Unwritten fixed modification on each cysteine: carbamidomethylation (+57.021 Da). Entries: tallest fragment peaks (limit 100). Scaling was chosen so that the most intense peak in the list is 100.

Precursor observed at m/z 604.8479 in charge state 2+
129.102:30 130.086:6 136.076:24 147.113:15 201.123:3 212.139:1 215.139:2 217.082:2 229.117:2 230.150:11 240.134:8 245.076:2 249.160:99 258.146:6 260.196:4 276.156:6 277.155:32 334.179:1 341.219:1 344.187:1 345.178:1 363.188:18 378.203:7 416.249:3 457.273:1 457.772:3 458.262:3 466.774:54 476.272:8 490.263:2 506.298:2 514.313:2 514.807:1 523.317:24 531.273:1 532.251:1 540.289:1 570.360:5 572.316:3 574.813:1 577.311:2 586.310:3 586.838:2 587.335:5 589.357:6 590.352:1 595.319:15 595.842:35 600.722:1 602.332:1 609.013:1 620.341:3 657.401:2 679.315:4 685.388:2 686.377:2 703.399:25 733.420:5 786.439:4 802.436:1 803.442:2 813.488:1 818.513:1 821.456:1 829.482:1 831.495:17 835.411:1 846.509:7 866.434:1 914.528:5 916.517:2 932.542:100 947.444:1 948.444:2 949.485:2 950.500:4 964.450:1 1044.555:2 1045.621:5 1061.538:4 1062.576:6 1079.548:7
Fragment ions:
| m/z | ion |
|---|---|
| 147.113 | y1 |
| 276.156 | y2 |
| 363.188 | y3 |
| 476.272 | y4 |
| 589.357 | y5 |
| 703.399 | y6 |
| 831.495 | y7 |
| 416.249 | y7++ |
| 932.542 | y8 |
| 466.774 | y8++ |
| 1045.621 | y9 |
| 523.317 | y9++ |
| 277.155 | b2 |
| 378.203 | b3 |
| 506.298 | b4 |
| 620.341 | b5 |
| 733.420 | b6 |
| 846.509 | b7 |
| 1062.576 | b9 |
| 129.102 | y1-H2O |
| 130.086 | y1-NH3 |
| 258.146 | y2-H2O |
| 345.178 | y3-H2O |
| 458.262 | y4-H2O |
| 685.388 | y6-H2O |
| 686.377 | y6-NH3 |
| 813.488 | y7-H2O |
| 914.528 | y8-H2O |
| 457.772 | y8-H2O++ |
| 514.313 | y9-H2O++ |
| 514.807 | y9-NH3++ |
| 602.332 | b5-H2O |
| 829.482 | b7-NH3 |
| 916.517 | b8-NH3 |
| 249.160 | a2 |
| 818.513 | a7 |
| 595.842 | precursor-H2O++ |
| 201.123 | internal LS |
| 212.139 | internal TK-H2O |
| 215.139 | internal IT |
| 217.082 | internal SE |
| 230.150 | internal TK |
| 341.219 | internal NLL |
| 136.076 | immonium Y |
Suggested sequence: YITKNLLSEK (confident, 99%)
Chemical formula: C55H93N13O17; Monoisotopic mass: 1207.6812 Da; Error: +0.0 ppm; Share of listed intensity explained: 85%

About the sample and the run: Recorded for this sample: run type: standard. Fragmented using HCD. The sample consists of synthetic peptides.